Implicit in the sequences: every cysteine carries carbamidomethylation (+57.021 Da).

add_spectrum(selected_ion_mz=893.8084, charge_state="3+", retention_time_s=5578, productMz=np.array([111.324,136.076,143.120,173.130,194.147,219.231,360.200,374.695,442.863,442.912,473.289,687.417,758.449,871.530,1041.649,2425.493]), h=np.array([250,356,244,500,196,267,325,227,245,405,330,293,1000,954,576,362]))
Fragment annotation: 136.076 imm(Y); 173.130 a2; 360.200 y4; 473.289 y5; 687.417 y7; 758.449 y8; 871.530 y9; 1041.649 y11
Peptide call: SLESGYIANINSM[Oxidation]ELGILATLLGAGR (confidence 60%); else something unlisted (confidence 40%)

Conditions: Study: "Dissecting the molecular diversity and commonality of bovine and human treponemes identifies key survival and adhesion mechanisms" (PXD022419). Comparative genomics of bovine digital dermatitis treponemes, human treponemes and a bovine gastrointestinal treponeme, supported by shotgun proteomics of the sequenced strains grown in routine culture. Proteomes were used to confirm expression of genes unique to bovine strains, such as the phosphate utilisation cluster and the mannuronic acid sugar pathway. Experimental condition: material: cell pellet. Digest: trypsin. Instrument | Q Exactive.